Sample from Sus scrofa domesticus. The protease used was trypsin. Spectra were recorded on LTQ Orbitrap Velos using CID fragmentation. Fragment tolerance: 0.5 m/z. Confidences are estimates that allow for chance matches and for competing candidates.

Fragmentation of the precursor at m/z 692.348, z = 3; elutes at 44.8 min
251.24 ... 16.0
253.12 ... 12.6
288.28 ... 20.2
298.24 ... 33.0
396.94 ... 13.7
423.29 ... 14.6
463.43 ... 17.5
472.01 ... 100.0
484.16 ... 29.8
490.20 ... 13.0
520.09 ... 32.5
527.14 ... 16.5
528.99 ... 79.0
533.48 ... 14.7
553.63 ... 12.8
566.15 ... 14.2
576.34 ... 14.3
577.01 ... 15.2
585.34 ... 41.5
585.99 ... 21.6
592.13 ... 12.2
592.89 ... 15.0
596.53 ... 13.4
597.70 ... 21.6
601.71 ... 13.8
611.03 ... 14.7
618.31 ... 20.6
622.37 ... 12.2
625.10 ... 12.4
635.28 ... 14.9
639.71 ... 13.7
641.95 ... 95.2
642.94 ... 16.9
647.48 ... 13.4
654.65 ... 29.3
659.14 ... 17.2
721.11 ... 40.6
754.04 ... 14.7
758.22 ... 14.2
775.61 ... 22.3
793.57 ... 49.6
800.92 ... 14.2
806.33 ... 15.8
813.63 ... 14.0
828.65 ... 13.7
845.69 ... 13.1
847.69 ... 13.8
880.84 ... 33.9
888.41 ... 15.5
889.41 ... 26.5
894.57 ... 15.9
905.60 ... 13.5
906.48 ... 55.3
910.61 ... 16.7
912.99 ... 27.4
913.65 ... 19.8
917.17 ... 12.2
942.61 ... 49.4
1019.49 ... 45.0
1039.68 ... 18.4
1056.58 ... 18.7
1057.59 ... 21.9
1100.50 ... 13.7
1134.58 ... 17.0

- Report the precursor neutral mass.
  Using (m/z − 1.00728) × 3, the mass is 2074.022 Da.

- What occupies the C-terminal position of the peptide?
  It is lysine (K).

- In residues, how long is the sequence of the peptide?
  18 residues long.

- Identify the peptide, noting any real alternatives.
  - C(cam)HVSC(triox)SALLNPNLKETIK - 90%

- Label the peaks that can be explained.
  490.20 y4; 618.31 y5 +K; 845.69 y7 +NL; 942.61 y8 +P; 472.01 y8^2+; 1056.58 y9 +N; 528.99 y9^2+; 585.34 y10^2+ +L; 641.95 y11^2+ +L; 721.11 y13^2+ +SA; 298.24 b2 +C(cam)H; 484.16 b4 +VS; 635.28 b5 +C(triox); 906.48 b8 +SAL; 1019.49 b9 +L; 793.57 b14^2+; 888.41 b8-H2O